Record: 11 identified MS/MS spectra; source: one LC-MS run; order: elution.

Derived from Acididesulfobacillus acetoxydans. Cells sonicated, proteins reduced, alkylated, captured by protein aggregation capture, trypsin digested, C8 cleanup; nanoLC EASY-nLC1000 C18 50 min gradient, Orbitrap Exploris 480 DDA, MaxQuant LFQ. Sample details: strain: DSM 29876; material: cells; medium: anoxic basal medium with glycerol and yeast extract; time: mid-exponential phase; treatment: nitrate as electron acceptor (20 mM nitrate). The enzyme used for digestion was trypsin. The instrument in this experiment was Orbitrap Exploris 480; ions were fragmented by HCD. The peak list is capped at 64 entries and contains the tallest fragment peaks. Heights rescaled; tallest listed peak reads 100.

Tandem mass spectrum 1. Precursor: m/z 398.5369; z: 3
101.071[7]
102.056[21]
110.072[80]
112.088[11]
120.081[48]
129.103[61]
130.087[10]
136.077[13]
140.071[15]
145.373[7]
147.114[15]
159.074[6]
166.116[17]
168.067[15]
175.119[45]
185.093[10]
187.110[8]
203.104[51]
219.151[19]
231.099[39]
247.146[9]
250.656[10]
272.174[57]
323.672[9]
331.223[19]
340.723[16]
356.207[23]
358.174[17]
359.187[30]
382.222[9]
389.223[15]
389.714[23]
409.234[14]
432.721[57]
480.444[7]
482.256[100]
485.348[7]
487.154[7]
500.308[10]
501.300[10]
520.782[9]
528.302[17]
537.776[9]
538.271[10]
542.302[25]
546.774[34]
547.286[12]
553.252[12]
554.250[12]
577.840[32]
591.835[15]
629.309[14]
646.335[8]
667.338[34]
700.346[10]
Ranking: {"TEVFAAEDRR": 0.99}
PTMs: none
Protein: ABC transporter (DEACI_0198, A0A8S0WDU9)
Interpreted peaks: 482.26 y8^2; 432.72 y7^2; 203.10 a2; 120.08 imm. F; 175.12 y1; 231.10 b2; 546.77 y9^2; 359.19 y6^2; 102.06 imm. E; 331.22 y2; 219.15 int(VF-CO); 166.12 y2^2; 389.22 int(VFAA); 629.31 y5-NH3; 112.09 imm. R-NH3; 700.35 y6-NH3; 538.27 y9-NH3^2; 323.67 y5^2; 537.78 y9-H2O^2; 247.15 int(VF); 646.34 y5

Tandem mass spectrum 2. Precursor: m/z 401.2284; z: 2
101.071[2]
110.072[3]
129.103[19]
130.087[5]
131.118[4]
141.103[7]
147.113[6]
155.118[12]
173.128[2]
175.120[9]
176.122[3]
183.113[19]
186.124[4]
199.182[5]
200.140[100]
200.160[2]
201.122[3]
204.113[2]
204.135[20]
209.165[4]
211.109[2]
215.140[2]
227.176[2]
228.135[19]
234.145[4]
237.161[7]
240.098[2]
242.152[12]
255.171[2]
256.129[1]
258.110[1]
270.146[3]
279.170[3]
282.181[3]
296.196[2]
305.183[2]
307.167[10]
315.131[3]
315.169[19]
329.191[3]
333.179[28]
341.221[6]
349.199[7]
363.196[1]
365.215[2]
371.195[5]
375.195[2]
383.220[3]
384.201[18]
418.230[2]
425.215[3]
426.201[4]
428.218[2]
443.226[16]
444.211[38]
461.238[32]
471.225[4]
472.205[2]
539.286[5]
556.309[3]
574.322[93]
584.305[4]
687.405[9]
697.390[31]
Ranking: {"NLLQEGK": 0.99}
PTMs: none
Protein: RNA polymerase sigma factor SigA (sigA, A0A8S0Y4Z0)
Interpreted peaks: 200.14 a2; 574.32 y5; 444.21 y4-NH3; 461.24 y4; 333.18 y3; 204.14 y2; 315.17 y3-H2O; 129.10 y1-H2O; 228.14 b2; 443.23 y4-H2O; 242.15 int(LQ); 687.41 y6; 147.11 y1; 341.22 b3; 371.20 int(LQE); 199.18 int(LL-CO); 130.09 y1-NH3; 186.12 y2-H2O; 556.31 y5-H2O; 315.13 int(QEG); 240.10 int(QE-H2O); 101.07 imm. Q; 211.11 b2-NH3; 428.22 int(LQEG); 227.18 int(LL); 258.11 int(QE)

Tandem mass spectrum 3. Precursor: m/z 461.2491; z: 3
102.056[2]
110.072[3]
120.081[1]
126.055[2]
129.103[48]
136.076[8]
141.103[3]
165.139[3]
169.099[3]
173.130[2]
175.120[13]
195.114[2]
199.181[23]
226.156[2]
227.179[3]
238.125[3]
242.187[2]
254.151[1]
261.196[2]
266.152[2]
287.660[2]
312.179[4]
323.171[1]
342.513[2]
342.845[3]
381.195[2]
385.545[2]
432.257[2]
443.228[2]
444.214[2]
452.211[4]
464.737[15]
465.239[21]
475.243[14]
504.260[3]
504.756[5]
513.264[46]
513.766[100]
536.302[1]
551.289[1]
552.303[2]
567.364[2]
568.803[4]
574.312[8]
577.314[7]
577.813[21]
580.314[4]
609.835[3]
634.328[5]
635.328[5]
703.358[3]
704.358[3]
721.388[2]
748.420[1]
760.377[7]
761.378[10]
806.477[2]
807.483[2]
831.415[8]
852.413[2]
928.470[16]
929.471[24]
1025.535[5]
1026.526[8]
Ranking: {"YFRPAISDKER": 0.90}
PTMs: none
Protein: Na+/solute symporter (DEACI_2474, A0A8S0XYG3)
Interpreted peaks: 175.12 y1; 136.08 imm. Y; 635.33 b5; 634.33 y5; 609.84 y10^2; 102.06 imm. E; 432.26 y3; 536.30 y9^2; 120.08 imm. F; 748.42 b6
Probably mixed in: IIKPPAGEVYHR, charge 3, m/z 460.60; its peaks: 227.18 b2; 312.18 y2; 475.24 y3; 574.31 y4; 703.36 y5; 760.38 y6; 806.48 b8; 831.42 y7; 928.47 y8

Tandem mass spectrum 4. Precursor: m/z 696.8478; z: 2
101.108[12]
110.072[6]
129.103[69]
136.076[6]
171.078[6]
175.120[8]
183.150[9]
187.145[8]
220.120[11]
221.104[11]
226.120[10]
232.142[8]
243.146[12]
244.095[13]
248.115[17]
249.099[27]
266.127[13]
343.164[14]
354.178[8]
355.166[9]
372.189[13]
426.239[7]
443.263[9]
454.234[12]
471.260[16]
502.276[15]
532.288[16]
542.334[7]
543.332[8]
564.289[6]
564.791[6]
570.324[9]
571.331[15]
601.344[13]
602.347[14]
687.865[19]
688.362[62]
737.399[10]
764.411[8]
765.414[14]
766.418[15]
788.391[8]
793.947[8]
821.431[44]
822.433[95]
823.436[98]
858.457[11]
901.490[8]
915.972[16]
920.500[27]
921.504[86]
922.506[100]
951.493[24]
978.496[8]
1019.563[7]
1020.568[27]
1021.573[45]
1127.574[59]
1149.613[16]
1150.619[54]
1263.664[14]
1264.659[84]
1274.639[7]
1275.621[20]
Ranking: {"QHPEIANEIEGR": 0.90}
PTMs: none
Protein: Protein RecA (recA, A0A8S0WQA3)
Interpreted peaks: 1127.57 y10; 249.10 b2-NH3; 248.12 b2-H2O; 266.13 b2; 232.14 y2; 788.39 y7; 175.12 y1; 564.79 y10^2+i; 564.29 y10^2; 110.07 imm. H
Probably mixed in: KNEVVGYVAQAGR, charge 2, m/z 695.88; its peaks: 243.15 b2; 372.19 b3; 471.26 b4; 502.28 y5; 570.32 b5; 601.34 y6; 764.41 y7; 821.43 y8; 920.50 y9; 1019.56 y10

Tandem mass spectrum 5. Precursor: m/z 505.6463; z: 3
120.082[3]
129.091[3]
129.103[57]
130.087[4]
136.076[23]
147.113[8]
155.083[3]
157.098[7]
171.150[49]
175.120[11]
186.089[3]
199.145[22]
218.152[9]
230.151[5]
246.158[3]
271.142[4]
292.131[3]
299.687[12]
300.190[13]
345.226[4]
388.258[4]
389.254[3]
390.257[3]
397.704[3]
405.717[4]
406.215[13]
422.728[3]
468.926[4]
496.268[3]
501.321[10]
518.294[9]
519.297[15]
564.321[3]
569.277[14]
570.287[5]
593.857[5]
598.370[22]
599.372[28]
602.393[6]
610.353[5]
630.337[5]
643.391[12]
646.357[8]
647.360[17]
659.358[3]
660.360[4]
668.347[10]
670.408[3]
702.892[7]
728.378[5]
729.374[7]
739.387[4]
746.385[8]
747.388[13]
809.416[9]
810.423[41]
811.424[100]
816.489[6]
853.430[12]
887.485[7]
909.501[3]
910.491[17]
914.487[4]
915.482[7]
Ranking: {"TKVLEKDVTLAVAK": 0.90}
PTMs: none
Protein: N-acetylmuramoyl-L-alanine amidase (DEACI_0841, A0A8S0W6V9)
Interpreted peaks: 129.10 y1-H2O; 300.19 y3-NH3; 643.39 y12^2; 218.15 y2; 147.11 y1; 602.39 y6; 816.49 y8; 593.86 y11^2; 230.15 b2; 388.26 y4; 130.09 y1-NH3
Probably mixed in: YRPIESPAPGVVAR, charge 3, m/z 504.62; its peaks: 175.12 y1; 246.16 y2; 345.23 y3; 501.32 y5; 598.37 y6; 659.36 b5; 746.39 b6

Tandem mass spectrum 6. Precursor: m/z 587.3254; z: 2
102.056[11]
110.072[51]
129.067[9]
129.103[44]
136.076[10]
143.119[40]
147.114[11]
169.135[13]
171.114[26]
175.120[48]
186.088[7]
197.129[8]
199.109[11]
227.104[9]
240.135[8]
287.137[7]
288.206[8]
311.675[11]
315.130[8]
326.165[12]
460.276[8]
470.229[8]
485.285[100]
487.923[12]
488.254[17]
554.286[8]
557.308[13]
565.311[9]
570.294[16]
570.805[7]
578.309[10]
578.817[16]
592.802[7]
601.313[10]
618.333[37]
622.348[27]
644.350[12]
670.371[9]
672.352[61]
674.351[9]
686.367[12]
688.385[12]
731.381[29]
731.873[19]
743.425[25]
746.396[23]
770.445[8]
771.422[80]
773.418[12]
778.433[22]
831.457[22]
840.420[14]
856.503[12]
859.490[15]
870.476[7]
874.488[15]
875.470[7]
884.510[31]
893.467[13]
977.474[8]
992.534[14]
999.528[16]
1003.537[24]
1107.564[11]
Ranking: {"AVESVEVDVVK": 0.85, "something else": 0.15}
PTMs: none
Protein: MazG-like family (DEACI_0415, A0A8S0XUV9)
Interpreted peaks: 129.10 y1-H2O; 143.12 a2; 171.11 b2; 1003.54 y9; 578.82 precursor-NH3^2; 874.49 y8; 688.39 y6; 102.06 imm. E; 147.11 y1; 578.31 precursor-H2O^2; 670.37 y6-H2O; 460.28 y4
Probably mixed in: ERIMAAVLPEKDVDGVHPVNR, charge 4, m/z 587.07; its peaks: 175.12 y1; 485.29 y4; 601.31 b5; 622.35 y5; 672.35 b6; 771.42 b7; 778.43 y7; 884.51 b8; 893.47 y8; 992.53 y9; 1107.56 y10

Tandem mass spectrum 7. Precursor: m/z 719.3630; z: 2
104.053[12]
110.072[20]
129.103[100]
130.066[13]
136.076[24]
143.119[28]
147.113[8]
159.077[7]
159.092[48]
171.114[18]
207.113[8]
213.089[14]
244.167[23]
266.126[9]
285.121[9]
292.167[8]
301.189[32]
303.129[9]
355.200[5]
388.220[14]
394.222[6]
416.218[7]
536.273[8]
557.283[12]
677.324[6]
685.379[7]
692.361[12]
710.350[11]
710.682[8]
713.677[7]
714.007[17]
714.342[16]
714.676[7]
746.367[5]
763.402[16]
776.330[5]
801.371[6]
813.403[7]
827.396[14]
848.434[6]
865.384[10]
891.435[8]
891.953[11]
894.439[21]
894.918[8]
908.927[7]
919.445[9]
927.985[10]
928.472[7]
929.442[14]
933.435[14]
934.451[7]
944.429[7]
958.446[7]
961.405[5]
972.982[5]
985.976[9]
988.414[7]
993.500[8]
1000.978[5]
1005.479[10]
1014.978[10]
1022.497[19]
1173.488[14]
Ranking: {"TGSGIQMAGVYEPK": 0.99}
PTMs: none
Protein: Valine--tRNA ligase (valS, A0A8S0XA20)
Interpreted peaks: 129.10 y1-H2O; 136.08 imm. Y; 244.17 y2; 894.44 y8; 1022.50 y9; 763.40 y7; 388.22 a5; 692.36 y6; 104.05 imm. M; 710.35 precursor-H2O^2; 1005.48 y9-NH3; 285.12 b4-H2O; 303.13 b4; 536.27 y4; 147.11 y1; 159.08 b2; 416.22 b5; 355.20 y3-H2O; 746.37 y7-NH3

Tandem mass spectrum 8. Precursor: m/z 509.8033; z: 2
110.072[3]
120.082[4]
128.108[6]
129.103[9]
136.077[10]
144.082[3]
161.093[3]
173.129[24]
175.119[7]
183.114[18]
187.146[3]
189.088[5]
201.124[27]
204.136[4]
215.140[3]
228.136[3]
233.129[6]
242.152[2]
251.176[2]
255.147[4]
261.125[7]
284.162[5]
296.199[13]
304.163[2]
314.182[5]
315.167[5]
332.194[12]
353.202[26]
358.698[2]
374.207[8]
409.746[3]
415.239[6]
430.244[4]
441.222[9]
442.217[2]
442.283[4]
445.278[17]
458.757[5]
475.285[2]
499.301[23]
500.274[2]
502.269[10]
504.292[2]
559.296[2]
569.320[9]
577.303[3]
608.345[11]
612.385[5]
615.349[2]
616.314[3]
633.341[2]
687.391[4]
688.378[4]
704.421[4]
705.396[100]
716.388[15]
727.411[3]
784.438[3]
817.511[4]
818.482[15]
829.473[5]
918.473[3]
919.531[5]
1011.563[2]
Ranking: {"VTIPYLQGK": 0.99}
PTMs: none
Protein: 3-methyl-2-oxobutanoate hydroxymethyltransferase (DEACI_0739, A0A8S0W6R3)
Interpreted peaks: 705.40 y6; 201.12 b2; 353.20 y6^2; 173.13 a2; 183.11 b2-H2O; 445.28 y4; 818.48 y7; 296.20 b3-H2O; 332.19 y3; 608.35 y5; 136.08 imm. Y; 502.27 int(PYLQ); 129.10 y1-H2O; 374.21 int(IPY); 261.13 int(PY); 233.13 int(PY-CO); 315.17 y3-NH3; 919.53 y8; 314.18 y3-H2O; 688.38 y6-NH3; 204.14 y2; 215.14 int(TI); 187.15 int(TI-CO); 409.75 y7^2; 242.15 int(LQ)
Probably mixed in: YNKLNLGDIGGIPR, charge 3, m/z 510.62; its peaks: 175.12 y1; 442.28 y4; 499.30 y5; 612.39 y6; 633.34 b5; 727.41 y7; 784.44 y8; 918.47 b8; 1011.56 y10

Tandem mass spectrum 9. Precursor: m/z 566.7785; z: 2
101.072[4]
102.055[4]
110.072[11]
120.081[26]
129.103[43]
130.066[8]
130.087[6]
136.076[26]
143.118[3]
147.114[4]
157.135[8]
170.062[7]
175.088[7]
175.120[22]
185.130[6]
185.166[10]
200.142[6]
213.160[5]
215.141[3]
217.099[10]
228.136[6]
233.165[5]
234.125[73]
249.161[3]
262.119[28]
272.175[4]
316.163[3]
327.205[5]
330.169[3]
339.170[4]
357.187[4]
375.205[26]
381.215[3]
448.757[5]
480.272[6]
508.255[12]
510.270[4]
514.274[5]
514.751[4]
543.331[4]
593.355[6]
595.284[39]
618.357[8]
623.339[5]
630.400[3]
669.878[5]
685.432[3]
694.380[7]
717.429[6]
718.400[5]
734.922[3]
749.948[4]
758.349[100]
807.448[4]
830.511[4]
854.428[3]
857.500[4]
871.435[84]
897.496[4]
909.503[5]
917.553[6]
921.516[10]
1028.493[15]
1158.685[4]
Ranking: {"NFLYSGFER": 0.99}
PTMs: none
Protein: Aminotransferase (DEACI_2585, A0A8S0WPH2)
Interpreted peaks: 758.35 y6; 871.44 y7; 234.13 a2; 595.28 y5; 262.12 b2; 375.21 b3; 136.08 imm. Y; 120.08 imm. F; 175.12 y1; 508.26 y4; 102.06 imm. E

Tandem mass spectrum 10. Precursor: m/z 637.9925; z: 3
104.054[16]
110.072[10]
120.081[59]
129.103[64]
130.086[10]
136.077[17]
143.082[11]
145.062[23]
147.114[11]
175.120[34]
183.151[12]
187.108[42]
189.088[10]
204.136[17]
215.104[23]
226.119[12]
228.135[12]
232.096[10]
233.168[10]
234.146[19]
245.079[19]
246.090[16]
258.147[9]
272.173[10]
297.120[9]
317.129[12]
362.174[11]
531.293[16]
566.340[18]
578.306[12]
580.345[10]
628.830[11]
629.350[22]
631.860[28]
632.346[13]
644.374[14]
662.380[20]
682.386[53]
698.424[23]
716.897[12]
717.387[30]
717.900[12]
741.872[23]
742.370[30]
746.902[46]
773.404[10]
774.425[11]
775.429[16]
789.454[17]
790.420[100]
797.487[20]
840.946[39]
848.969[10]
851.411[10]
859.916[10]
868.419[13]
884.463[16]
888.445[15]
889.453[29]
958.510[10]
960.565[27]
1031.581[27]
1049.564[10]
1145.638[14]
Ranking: {"SGSTSETMAQFLIVRER": 0.99}
PTMs: none
Protein: Glucose-6-phosphate isomerase (pgi, A0A8S0XBH7)
Interpreted peaks: 790.42 y13^2; 120.08 imm. F; 682.39 y11^2; 746.90 y12^2; 840.95 y14^2; 175.12 y1; 631.86 y10^2; 145.06 b2; 566.34 y9^2; 104.05 imm. M; 884.46 y15^2; 232.10 b3

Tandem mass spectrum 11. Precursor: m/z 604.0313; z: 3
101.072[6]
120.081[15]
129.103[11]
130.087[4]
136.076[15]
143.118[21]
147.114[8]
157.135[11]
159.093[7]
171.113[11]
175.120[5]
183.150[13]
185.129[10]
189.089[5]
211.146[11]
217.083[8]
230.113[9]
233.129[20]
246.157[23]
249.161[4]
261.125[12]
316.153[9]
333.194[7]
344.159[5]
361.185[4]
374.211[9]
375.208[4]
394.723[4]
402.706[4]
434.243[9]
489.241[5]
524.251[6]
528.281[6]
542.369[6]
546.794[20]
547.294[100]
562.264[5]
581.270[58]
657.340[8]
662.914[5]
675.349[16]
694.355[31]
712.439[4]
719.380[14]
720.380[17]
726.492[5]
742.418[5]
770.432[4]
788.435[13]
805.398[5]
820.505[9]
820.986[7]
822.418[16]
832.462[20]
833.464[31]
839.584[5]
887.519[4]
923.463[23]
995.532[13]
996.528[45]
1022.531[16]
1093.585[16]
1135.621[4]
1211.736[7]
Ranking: {"AVSEVLDSGLLALGPKLK": 0.90}
PTMs: none
Protein: DegT/DnrJ/EryC1/StrS aminotransferase family (DEACI_2080, A0A8S0W5I1)
Interpreted peaks: 143.12 a2; 129.10 y1-H2O; 171.11 b2; 147.11 y1; 1211.74 y12; 542.37 y5; 726.49 y7; 662.91 y13^2; 839.58 y8; 712.44 y14^2; 130.09 y1-NH3
Probably mixed in: IASGAQFIVTQLGYDAR, charge 3, m/z 603.99; its peaks: 175.12 y1; 185.13 b2; 246.16 y2; 361.19 y3; 524.25 y4; 528.28 b6; 581.27 y5; 675.35 b7; 694.36 y6; 788.44 b8; 822.42 y7; 923.46 y8; 1022.53 y9; 1135.62 y10